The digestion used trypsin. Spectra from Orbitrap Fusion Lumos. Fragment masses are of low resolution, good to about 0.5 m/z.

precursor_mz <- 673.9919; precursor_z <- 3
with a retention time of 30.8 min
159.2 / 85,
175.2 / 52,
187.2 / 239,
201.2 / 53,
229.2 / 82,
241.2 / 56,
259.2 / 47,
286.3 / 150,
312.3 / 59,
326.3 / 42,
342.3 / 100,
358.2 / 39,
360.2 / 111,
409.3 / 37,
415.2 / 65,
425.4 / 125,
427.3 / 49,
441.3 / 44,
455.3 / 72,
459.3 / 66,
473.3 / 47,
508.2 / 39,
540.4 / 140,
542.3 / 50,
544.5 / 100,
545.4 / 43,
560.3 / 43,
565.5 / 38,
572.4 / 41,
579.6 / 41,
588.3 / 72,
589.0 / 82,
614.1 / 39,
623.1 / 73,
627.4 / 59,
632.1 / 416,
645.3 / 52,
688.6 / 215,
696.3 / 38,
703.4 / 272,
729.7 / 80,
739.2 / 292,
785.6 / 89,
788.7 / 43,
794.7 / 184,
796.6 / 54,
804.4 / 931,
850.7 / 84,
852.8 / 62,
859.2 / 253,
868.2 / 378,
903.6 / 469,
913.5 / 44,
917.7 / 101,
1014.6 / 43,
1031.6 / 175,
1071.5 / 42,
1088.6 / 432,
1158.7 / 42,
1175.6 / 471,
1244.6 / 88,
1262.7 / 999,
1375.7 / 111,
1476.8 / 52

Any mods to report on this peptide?
No.

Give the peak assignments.
175.2  y1 +R
312.3  y2 +H
425.4  y3 +L
540.4  y4 +D
703.4  y5 +Y
804.4  y6 +T
903.6  y7 +V
1031.6  y8 +Q
1088.6  y9 +G
1175.6  y10 +S
588.3  y10(2+)
1262.7  y11 +S
632.1  y11(2+)
1375.7  y12 +I
688.6  y12(2+)
459.3  y12(3+)
1476.8  y13 +T
739.2  y13(2+)
868.2  y15(2+) +EE
917.7  y16(2+) +V
187.2  b2 +DA
286.3  b3 +V
415.2  b4 +E
645.3  b6 +ET
1014.6  y8-NH3
1158.7  y10-NH3
1244.6  y11-H2O
794.7  y14-H2O(2+)
859.2  y15-H2O(2+)
627.4  b6-H2O
159.2  a2

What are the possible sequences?
DAVEETISSGQVTYDLHR
Probability correct: 0.99

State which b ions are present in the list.
b2, b3, b4 and b6.

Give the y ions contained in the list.
y1, y2, y3, y4, y5, y6, y7, y8, y9, y10, y11, y12, y13, y15 and y16.